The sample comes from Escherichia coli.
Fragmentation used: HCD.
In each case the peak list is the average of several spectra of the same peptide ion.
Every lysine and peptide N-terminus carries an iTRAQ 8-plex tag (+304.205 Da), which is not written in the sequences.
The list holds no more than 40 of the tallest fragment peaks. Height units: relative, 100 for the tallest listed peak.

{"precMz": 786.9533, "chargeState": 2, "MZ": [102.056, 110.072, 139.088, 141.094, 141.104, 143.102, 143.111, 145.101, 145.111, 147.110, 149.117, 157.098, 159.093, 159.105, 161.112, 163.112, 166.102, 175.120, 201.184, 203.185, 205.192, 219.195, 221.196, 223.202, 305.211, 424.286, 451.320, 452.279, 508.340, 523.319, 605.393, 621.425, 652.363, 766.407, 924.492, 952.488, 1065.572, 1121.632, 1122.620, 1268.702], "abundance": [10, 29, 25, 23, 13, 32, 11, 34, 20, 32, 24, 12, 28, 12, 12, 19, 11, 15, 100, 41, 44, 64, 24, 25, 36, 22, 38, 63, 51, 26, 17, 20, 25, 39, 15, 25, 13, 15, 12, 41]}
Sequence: FAENWLGK, 0.99
PTMs: only the fixed ones
Elemental formula: C60[13C]14H113N17[15N]2O18
Calculated monoisotopic mass: 1571.8921 Da
Explained intensity: 39%
Backbone bonds with an ion: 7 of 7
Protein match: Succinate--CoA ligase [ADP-forming] subunit beta (sucC, P0A836)
Location: 72-79
Residues whose order the peaks leave open: none
Fragment ions: [(102.06, "immonium E"), (159.09, "immonium W"), (305.21, "intact tag"), (424.29, "a(1)"), (451.32, "y(1)"), (452.28, "b(1)"), (508.34, "y(2)"), (523.32, "b(2)"), (621.43, "y(3)"), (652.36, "b(3)"), (766.41, "b(4)"), (924.49, "a(5)"), (952.49, "b(5)"), (1065.57, "b(6)"), (1121.63, "y(7)"), (1122.62, "y(7)+i")]